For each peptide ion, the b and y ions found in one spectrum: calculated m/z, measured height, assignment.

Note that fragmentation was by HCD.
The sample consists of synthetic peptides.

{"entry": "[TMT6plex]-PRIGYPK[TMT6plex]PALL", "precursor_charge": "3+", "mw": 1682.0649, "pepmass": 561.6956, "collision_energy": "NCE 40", "masses": [132.102,242.166,245.186,316.223,327.223,408.750,413.276,457.276,483.324,635.905,653.430,684.432,719.950,770.534,816.493,867.586,913.546], "heights": [24,21,41,6,23,21,26,21,16,100,13,36,51,10,30,24,19], "label": ["y1","b2++","y2","y3","b1","b5++","y4","b6++","b2","b7++","b4","b8++","b9++","y5","b5","y6","b6"]}

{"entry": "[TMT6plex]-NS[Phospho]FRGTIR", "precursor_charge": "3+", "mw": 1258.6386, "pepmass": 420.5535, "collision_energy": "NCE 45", "masses": [175.119,288.203,301.690,344.213,375.224,389.251,446.272], "heights": [100,13,4,33,9,9,51], "label": ["y1","y2","y5++","b1","y6++","y3","y4"]}

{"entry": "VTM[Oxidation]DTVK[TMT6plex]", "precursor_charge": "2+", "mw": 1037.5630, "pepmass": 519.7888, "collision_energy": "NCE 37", "masses": [201.123,376.276,419.731,463.186,470.255,475.344,564.233,576.392,691.419,838.454], "heights": [11,100,3,3,5,59,3,50,76,9], "label": ["b2","y1","y5++","b4","y6++","y2","b5","y3","y4","y5"]}

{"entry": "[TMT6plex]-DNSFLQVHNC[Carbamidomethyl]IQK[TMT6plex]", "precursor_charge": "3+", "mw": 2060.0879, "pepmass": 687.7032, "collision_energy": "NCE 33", "masses": [345.197,376.276,389.228,446.250,459.240,504.334,514.779,546.272,564.313,585.809,617.418,628.343,642.830,693.341,722.846,777.449,806.425,843.417,891.492,934.483,1028.551,1033.552,1127.619,1170.610], "heights": [15,71,3,4,7,100,85,26,18,43,59,2,43,94,28,65,61,6,100,96,30,65,6,4], "label": ["b1","y1","y4++","y5++","b2","y2","y6++","b3","y7++","b8++","y3","y8++","b9++","b4","b10++","y4","b5","b12++","y5","b6","y6","b7","y7","b8"]}

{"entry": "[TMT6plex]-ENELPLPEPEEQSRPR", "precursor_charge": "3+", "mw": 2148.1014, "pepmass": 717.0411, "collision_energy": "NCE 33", "masses": [175.119,258.156,272.172,322.185,359.213,386.707,473.256,499.754,515.305,564.276,602.298,612.802,643.363,715.382,772.406,774.412,812.435,895.955,901.449,925.519,939.476,988.002,998.501,1127.544,1151.615,1224.597,1434.734], "heights": [7,1,18,13,11,16,8,100,3,2,68,48,4,100,4,7,9,3,1,30,3,1,28,2,7,10,1], "label": ["y1","y4++","y2","y5++","b1","y6++","b2","y8++","y4","y9++","b3","y10++","y5","b4","y6","y13++","b5","y15++","y7","b6","b14++","b15++","y8","y9","b8","y10","y12"]}

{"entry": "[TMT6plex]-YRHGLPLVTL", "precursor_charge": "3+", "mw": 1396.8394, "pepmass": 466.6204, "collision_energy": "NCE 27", "masses": [132.102,233.150,428.753,477.280,533.822,583.356,633.880,856.499,1066.636], "heights": [16,29,8,5,69,100,39,1,1], "label": ["y1","y2","b5++","b6++","b7++","b8++","b9++","b5","b7"]}

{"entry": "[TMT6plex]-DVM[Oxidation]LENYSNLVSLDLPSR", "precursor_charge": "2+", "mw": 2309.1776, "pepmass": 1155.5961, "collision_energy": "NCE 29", "masses": [175.119,345.197,359.204,444.266,472.288,587.315,591.301,700.399,704.385,787.431,833.428,886.499,947.471,999.583,1110.534,1113.626,1197.566,1200.658,1311.609,1363.722,1424.693,1477.765,1523.761,1606.807,1719.891,1838.904], "heights": [6,28,25,19,100,9,9,6,6,19,9,6,6,3,6,6,3,12,3,6,6,16,6,9,6,12], "label": ["y1","b1","y3","b2","y4","y5","b3","y6","b4","y7","b5","y8","b6","y9","b7","y10","b8","y11","b9","y12","b10","y13","b11","y14","y15","b14"]}

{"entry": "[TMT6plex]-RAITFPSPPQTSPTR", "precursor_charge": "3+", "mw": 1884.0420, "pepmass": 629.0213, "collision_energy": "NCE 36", "masses": [175.119,193.639,229.158,285.700,336.224,373.219,386.271,393.709,409.758,442.235,457.308,458.284,460.251,485.751,501.800,534.278,550.327,561.299,570.393,598.853,662.882,671.440,689.358,713.406,756.922,786.410,818.509,855.972,883.463,970.495,1002.593,1067.548,1214.616], "heights": [14,1,2,1,10,5,3,30,26,100,2,21,9,2,38,3,7,19,2,1,3,7,15,2,3,89,29,1,52,18,34,20,1], "label": ["y1","b1++","b2++","b3++","b4++","y3","b1","y7++","b5++","y8++","b2","b6++","y4","y9++","b7++","y10++","b8++","y5","b3","b9++","b10++","b4","y6","b11++","b12++","y7","b5","b14++","y8","y9","b7","y10","y11"]}

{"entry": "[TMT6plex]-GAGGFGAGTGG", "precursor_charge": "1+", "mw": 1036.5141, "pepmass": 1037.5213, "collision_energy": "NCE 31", "masses": [287.192,358.229,415.250,472.272,619.340,676.362,747.399,804.420,905.468,962.489], "heights": [34,37,47,62,69,100,73,75,50,35], "label": ["b1","b2","b3","b4","b5","b6","b7","b8","b9","b10"]}

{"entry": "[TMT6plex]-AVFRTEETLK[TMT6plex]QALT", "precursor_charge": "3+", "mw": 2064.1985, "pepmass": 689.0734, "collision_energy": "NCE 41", "masses": [120.066,233.150,301.207,352.226,400.276,402.750,432.245,467.271,531.793,547.344,582.317,631.364,638.859,759.938,817.488,833.472,881.517,883.006,902.587,917.035,933.536,1003.635,1062.578,1132.677,1163.626,1261.720,1276.710,1362.768], "heights": [16,19,78,41,100,6,3,41,38,50,22,3,19,3,22,6,34,16,12,6,16,16,6,9,6,6,22,6], "label": ["y1","y2","b1","b4++","b2","b5++","y4","b6++","b7++","b3","b8++","y9++","b9++","y11++","b10++","y12++","b11++","y13++","y6","b12++","b6","y7","b7","y8","b8","y9","b9","y10"]}